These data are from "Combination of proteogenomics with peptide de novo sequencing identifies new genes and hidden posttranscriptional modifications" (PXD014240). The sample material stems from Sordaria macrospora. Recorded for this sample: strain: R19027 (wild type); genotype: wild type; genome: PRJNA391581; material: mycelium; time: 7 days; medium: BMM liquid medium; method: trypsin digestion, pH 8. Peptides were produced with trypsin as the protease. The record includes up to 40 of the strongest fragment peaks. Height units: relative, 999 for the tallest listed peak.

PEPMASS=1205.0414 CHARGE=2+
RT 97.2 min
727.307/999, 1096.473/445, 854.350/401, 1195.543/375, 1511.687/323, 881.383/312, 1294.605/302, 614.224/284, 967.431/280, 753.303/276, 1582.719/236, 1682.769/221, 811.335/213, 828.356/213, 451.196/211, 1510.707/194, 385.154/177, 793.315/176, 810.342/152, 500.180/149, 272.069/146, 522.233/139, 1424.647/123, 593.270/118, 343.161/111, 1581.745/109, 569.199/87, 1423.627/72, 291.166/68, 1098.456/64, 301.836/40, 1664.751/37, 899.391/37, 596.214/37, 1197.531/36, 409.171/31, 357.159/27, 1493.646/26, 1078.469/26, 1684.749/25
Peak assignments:
* 291.17 = y3
* 451.20 = y4
* 522.23 = y5
* 593.27 = y6
* 753.30 = y7
* 854.35 = y8
* 967.43 = y9
* 1096.47 = y10
* 1195.54 = y11
* 1294.61 = y12
* 1682.77 = y16
* 272.07 = b2
* 385.15 = b3
* 500.18 = b4
* 614.22 = b5
* 727.31 = b6
* 828.36 = b7
* 899.39 = b8
* 1078.47 = y10-18
* 1493.65 = y14-17
* 1664.75 = y16-18
* 596.21 = b5-18
* 810.34 = b7-18
* 811.34 = b7-17
* 881.38 = b8-18
* 357.16 = a3
* 343.16 = int(LDN)
Candidate: [Gln->pyro-Glu]-QC[Carbamidomethyl]LDNLTASEVVELTC[Carbamidomethyl]AAC[Carbamidomethyl]GSK
Conf.: 99%
Could also be: none
Modifications: cyclisation to pyroglutamate on the N-terminus, carbamidomethylation on C2, carbamidomethylation on C16 and carbamidomethylation on C19
Precursor mass error: +1.0 ppm
Matched intensity: 79%
Protein: Ubiquitin carboxyl-terminal hydrolase (SMACR_09023, A0A8S8ZXH7)
Location: 490-511
Species: Sordaria macrospora